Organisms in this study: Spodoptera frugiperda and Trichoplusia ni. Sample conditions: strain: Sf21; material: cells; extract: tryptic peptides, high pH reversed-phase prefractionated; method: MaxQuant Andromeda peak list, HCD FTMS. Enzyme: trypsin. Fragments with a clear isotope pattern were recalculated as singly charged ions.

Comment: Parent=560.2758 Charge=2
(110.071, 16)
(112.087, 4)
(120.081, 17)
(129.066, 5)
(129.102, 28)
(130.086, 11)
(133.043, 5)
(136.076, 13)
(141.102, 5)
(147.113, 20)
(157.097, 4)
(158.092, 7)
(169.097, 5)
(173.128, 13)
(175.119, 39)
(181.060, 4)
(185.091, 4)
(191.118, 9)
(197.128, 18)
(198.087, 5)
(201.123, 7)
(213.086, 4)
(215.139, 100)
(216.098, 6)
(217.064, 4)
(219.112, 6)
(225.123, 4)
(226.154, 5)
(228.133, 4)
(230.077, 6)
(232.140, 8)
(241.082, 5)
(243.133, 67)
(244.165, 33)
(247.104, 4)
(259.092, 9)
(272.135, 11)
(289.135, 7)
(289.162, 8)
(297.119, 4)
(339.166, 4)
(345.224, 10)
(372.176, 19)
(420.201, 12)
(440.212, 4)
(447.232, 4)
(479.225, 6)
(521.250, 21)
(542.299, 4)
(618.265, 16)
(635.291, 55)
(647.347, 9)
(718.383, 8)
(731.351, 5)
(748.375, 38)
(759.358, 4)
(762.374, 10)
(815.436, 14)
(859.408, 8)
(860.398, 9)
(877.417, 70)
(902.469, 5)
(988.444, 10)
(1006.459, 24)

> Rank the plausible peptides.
{"LEEINTMNR": 0.99}

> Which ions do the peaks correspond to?
a2+	215.139
y7+	877.417
b2+	243.133
y5+	635.291
y1+	175.119
y6+	748.375
y8+	1006.459
y4+	521.250
b3+	372.176
y5-NH3+	618.265
y3+	420.201
y2-NH3+	272.135
y8-H2O+	988.444
y7-NH3+	860.398
internal EE	259.092
y7-H2O+	859.408
y2+	289.162
y1-NH3+	158.092
internal NT	216.098
internal EE-H2O	241.082
y6-NH3+	731.351
internal NT-H2O	198.087
internal IN	228.133
b2-H2O+	225.123
imm(R-NH3)	112.087

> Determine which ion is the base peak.
The peak at m/z 215.139 is assigned to a2+, which represents the first 2 residues (LE), charge 1+, minus CO.